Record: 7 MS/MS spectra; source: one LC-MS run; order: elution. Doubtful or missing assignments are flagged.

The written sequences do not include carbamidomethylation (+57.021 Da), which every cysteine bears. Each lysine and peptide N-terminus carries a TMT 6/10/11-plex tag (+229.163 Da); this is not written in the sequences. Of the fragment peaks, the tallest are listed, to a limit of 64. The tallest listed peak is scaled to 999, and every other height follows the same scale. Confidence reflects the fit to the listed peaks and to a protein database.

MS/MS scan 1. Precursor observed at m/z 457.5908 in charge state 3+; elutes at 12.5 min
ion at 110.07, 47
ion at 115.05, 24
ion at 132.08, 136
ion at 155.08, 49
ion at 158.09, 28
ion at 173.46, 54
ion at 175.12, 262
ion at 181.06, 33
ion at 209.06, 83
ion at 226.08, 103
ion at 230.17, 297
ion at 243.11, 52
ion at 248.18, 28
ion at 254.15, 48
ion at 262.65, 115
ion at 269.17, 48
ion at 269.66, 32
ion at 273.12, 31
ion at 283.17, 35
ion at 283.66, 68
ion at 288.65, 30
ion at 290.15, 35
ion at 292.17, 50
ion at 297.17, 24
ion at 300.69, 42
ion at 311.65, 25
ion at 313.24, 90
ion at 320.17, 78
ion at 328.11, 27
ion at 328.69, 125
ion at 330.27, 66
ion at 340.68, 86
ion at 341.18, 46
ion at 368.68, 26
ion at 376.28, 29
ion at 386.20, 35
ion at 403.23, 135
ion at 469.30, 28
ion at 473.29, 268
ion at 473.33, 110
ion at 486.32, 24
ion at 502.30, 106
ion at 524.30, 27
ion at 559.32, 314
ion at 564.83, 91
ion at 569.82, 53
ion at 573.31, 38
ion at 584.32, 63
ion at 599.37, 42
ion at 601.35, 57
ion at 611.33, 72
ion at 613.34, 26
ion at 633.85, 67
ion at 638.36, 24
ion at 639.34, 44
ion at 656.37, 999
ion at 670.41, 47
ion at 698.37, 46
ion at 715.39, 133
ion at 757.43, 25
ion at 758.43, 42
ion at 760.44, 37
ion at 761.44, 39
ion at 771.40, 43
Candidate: not identified

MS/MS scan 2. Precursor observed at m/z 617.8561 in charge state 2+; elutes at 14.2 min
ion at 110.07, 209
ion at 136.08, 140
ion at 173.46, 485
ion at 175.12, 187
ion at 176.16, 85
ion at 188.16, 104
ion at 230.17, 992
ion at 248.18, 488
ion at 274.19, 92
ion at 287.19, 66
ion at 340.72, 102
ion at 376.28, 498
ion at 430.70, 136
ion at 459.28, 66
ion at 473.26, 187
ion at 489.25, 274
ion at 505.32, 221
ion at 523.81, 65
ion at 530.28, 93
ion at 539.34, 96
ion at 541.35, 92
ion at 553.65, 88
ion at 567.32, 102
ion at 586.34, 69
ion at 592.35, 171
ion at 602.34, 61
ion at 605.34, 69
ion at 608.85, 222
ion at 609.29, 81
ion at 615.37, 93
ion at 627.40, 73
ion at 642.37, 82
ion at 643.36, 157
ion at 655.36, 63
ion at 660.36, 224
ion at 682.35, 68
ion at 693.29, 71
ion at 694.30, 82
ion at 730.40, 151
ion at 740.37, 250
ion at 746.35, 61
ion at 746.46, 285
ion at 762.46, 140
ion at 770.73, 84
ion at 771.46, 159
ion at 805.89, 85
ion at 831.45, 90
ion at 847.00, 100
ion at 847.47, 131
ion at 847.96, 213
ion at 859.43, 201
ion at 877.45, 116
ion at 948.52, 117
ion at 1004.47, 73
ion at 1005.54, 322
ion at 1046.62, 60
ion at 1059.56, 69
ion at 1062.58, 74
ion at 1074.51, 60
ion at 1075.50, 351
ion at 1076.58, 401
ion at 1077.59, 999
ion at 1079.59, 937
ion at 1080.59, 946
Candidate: GGEGISEK (favoured)
Matched peaks: y1 (376.28); y2 (505.32); y3 (592.35); y5 (762.46); y7 (948.52); b1 (287.19); b3 (473.26); b4 (530.28); b5 (643.36); b6 (730.40); b7 (859.43); a5 (615.37); a7 (831.45); precursor-H2O 2+ (608.85); intact tag (230.17)

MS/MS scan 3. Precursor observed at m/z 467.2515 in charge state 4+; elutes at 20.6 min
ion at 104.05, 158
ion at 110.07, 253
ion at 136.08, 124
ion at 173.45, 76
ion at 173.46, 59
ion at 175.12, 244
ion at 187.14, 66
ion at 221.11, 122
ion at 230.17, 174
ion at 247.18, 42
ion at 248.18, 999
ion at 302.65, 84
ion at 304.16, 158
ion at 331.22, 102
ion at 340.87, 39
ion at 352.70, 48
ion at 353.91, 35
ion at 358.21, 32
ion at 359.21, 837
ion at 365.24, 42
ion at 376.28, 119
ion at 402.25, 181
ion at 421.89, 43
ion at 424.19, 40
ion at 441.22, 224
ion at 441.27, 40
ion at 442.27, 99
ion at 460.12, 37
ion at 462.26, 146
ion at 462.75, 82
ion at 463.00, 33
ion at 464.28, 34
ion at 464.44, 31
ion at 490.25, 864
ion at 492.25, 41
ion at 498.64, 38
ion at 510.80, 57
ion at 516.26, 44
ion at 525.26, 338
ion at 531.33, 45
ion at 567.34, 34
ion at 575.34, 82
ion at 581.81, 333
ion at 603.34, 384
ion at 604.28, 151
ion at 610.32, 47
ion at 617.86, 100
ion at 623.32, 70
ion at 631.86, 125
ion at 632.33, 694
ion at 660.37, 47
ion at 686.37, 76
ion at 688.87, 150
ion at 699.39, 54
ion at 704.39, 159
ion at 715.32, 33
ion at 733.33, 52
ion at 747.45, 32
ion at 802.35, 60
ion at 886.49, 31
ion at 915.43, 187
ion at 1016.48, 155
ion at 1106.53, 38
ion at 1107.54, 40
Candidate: unidentified

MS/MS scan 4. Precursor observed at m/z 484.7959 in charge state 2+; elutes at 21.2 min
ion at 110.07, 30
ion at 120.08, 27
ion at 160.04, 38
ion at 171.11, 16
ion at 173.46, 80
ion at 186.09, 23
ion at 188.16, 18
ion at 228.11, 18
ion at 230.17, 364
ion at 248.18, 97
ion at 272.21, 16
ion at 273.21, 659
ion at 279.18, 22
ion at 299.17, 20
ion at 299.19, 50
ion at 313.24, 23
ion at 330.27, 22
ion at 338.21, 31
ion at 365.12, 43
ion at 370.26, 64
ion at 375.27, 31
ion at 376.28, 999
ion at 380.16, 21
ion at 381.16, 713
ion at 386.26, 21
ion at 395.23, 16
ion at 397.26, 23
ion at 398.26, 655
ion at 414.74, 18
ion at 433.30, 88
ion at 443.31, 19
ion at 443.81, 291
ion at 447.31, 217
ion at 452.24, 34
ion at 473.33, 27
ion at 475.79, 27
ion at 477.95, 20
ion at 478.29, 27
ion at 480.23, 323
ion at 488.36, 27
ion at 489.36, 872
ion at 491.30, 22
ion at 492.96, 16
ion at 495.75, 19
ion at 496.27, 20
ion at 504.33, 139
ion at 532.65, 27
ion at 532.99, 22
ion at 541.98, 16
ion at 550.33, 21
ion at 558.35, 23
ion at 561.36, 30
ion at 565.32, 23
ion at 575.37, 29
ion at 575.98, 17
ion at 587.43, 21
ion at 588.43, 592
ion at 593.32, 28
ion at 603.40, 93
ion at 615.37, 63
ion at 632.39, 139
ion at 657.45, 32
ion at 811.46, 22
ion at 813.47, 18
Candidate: not identified

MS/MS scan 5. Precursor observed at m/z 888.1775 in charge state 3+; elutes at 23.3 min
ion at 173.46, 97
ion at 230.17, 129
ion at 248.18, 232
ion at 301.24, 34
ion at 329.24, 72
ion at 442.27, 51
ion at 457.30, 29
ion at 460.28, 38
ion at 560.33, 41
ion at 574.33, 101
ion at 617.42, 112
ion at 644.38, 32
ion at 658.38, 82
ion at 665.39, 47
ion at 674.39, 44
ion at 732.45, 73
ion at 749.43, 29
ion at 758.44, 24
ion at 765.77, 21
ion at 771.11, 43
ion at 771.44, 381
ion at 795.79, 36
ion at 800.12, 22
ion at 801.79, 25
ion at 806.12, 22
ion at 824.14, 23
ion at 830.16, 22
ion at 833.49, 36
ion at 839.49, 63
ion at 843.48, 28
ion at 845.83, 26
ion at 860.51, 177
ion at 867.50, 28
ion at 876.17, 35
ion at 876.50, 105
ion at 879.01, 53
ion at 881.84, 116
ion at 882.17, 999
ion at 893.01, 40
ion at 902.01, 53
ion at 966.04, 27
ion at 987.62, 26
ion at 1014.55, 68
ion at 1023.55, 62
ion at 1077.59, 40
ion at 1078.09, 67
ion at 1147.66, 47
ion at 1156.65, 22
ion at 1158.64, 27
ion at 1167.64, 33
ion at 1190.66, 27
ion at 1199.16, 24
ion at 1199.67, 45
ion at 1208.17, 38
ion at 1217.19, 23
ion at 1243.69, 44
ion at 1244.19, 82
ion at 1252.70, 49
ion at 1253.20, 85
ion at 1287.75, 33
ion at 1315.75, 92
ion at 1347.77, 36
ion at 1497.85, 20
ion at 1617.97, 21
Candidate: none found

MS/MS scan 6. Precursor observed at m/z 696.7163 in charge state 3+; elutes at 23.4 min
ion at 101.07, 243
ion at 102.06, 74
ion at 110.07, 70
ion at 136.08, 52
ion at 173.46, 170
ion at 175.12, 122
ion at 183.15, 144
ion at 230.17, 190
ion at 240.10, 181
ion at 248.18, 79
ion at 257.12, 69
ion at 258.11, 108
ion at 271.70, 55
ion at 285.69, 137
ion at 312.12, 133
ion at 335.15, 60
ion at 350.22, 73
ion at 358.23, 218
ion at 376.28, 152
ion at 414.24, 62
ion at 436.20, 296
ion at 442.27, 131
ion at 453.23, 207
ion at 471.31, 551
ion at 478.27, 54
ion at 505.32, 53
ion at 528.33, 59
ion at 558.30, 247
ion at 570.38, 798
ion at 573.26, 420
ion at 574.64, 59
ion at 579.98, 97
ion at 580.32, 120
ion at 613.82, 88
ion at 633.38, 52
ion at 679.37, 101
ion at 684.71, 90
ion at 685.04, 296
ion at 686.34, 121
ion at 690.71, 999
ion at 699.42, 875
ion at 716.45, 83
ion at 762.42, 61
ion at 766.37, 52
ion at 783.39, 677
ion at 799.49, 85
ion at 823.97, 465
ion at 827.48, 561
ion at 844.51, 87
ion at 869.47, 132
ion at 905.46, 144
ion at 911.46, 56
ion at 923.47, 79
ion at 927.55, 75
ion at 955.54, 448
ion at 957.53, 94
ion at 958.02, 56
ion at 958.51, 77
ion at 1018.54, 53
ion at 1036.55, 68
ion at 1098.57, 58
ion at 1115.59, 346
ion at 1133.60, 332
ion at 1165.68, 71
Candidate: no reliable match

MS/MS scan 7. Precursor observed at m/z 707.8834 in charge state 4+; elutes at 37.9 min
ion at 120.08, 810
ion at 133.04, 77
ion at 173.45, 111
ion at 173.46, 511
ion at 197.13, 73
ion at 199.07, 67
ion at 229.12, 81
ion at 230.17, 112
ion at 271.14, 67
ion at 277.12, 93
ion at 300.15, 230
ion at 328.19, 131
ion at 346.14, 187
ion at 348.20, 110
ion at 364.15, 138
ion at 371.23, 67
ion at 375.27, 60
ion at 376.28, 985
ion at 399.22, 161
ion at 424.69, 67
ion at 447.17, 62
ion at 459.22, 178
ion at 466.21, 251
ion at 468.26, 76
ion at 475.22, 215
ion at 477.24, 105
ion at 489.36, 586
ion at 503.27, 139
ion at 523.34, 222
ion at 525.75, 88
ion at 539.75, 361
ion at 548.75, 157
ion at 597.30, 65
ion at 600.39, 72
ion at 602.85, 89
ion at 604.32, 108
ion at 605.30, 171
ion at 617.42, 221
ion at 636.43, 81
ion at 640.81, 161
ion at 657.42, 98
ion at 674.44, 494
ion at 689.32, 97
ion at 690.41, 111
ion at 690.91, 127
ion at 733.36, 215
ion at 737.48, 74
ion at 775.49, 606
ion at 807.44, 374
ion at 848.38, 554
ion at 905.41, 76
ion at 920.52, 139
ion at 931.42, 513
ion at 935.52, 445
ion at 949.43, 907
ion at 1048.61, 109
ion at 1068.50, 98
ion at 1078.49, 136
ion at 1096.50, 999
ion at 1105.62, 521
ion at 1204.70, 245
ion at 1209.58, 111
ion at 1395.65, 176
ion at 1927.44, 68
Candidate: no reliable match

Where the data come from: This one is from Homo sapiens. Recorded for this sample: material: sperm from semen; clinical group: normal. Digestion enzyme: trypsin. The fragmentation method was HCD, and the measurements were made on Orbitrap Fusion.